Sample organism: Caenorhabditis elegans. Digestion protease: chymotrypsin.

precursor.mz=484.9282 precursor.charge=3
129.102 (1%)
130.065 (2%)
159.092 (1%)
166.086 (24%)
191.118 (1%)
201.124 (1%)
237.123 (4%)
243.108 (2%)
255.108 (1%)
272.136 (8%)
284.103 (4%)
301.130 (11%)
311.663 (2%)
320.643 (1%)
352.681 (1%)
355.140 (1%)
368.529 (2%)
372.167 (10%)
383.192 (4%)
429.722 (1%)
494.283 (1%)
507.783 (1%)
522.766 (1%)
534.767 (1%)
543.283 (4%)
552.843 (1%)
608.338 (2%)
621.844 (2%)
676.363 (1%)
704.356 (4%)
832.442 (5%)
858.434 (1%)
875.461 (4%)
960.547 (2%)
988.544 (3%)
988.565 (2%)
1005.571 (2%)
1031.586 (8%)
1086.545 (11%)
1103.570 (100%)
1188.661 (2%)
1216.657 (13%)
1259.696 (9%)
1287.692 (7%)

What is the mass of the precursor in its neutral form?
Taking the proton mass 1.00728 off the m/z and then multiplying by 3 gives 1451.763 Da.

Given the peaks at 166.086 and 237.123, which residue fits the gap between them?
A residue mass of 71.037, that of alanine (A), matches the observed gap of 71.037.

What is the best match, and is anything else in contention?
RDHGRVPGLDLAF
Assignment confidence: 99%

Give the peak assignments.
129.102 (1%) n/a
130.065 (2%) n/a
159.092 (1%) n/a
166.086 (24%) y1
191.118 (1%) n/a
201.124 (1%) n/a
237.123 (4%) y2
243.108 (2%) n/a
255.108 (1%) b2-NH3
272.136 (8%) b2
284.103 (4%) n/a
301.130 (11%) n/a
311.663 (2%) b5^2
320.643 (1%) n/a
352.681 (1%) b6-NH3^2
355.140 (1%) n/a
368.529 (2%) n/a
372.167 (10%) n/a
383.192 (4%) internal PGLD
429.722 (1%) b8-NH3^2
494.283 (1%) y9^2
507.783 (1%) n/a
522.766 (1%) n/a
534.767 (1%) n/a
543.283 (4%) b10-H2O^2
552.843 (1%) n/a
608.338 (2%) n/a
621.844 (2%) n/a
676.363 (1%) n/a
704.356 (4%) b6-NH3
832.442 (5%) n/a
858.434 (1%) b8-NH3
875.461 (4%) b8
960.547 (2%) a9
988.544 (3%) b9
988.565 (2%) n/a
1005.571 (2%) n/a
1031.586 (8%) n/a
1086.545 (11%) b10-NH3
1103.570 (100%) b10
1188.661 (2%) a11
1216.657 (13%) b11
1259.696 (9%) a12
1287.692 (7%) b12